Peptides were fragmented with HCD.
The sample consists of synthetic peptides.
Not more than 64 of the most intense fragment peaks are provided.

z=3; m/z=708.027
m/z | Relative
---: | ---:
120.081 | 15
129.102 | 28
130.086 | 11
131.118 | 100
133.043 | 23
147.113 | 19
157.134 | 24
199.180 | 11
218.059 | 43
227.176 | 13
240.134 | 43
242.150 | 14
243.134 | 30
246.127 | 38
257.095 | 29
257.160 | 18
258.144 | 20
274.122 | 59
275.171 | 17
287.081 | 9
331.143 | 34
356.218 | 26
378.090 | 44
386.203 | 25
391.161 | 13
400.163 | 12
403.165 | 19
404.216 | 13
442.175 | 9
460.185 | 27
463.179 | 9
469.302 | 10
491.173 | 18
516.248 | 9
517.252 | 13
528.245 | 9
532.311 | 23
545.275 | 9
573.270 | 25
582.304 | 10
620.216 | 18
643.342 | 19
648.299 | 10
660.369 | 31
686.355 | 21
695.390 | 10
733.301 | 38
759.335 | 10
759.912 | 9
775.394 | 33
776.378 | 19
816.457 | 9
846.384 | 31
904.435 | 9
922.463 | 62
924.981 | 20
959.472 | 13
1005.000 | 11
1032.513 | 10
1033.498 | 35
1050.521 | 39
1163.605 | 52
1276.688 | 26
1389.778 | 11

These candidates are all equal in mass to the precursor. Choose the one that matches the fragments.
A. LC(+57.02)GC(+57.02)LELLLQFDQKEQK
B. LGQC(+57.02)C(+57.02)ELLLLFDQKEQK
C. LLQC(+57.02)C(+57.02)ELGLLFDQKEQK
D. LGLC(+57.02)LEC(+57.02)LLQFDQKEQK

The answer is A.

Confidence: 0.99
Explained peaks: 120.081 = imm. F; 129.102 = y1-H2O; 130.086 = y1-NH3; 133.043 = imm. C(cam); 147.113 = y1; 199.180 = internal-LL-CO; 218.059 = internal-C(+57.02)G; 227.176 = internal-LL; 242.150 = internal-LQ; 243.134 = internal-LE; 246.127 = a2; 257.160 = y2-H2O; 258.144 = y2-NH3; 274.122 = b2; 275.171 = y2; 331.143 = b3; 356.218 = internal-LEL; 378.090 = internal-C(+57.02)GC(+57.02); 386.203 = y3-H2O; 391.161 = internal-QFD; 403.165 = internal-C(+57.02)LE; 404.216 = y3; 460.185 = internal-GC(+57.02)LE; 463.179 = a4; 469.302 = internal-LELL; 491.173 = b4; 516.248 = internal-C(+57.02)LEL; 517.252 = y8-NH3++; 532.311 = y4; 582.304 = y9++; 643.342 = y5-NH3; 660.369 = y5; 695.390 = y11++; 733.301 = b6; 759.912 = y12++; 775.394 = y6; 816.457 = y13++; 846.384 = b7; 922.463 = y7; 924.981 = y15++; 959.472 = b8; 1005.000 = y16++; 1032.513 = y8-H2O; 1033.498 = y8-NH3; 1050.521 = y8; 1163.605 = y9; 1276.688 = y10; 1389.778 = y11